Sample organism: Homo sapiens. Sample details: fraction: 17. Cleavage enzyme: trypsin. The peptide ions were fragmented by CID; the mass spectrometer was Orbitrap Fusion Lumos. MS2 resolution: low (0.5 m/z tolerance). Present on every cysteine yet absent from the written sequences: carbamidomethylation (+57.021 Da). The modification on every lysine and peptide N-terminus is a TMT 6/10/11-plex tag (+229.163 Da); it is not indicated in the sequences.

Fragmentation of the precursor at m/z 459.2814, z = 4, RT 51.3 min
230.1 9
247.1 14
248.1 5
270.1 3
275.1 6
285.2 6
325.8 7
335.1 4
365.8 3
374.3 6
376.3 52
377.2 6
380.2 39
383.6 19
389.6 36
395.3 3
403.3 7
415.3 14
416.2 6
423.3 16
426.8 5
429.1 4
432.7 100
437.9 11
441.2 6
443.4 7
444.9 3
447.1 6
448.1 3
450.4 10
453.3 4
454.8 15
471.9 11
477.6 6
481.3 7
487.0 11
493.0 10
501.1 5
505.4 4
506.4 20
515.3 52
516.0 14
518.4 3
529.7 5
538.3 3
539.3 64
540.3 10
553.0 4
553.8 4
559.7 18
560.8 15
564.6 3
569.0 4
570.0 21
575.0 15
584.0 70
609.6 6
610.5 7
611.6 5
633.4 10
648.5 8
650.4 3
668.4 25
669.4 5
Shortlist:
  KLELSHEYK | 0.99
Modified residues: only the fixed ones
Elemental formula: C76[13C]12H143N16[15N]3O22
Observed mass: 1833.096 Da
Labelled peaks:
376.3	y1
539.3	y2
668.4	y3
415.3	b3²⁺
471.9	b4²⁺
515.3	b5²⁺
584.0	b6²⁺
389.6	b6³⁺
432.7	b7³⁺
506.4	b5-H2O²⁺
575.0	b6-H2O²⁺
454.8	precursor-H2O⁴⁺
377.2	y1 M+1
540.3	y2 M+1
669.4	y3 M+1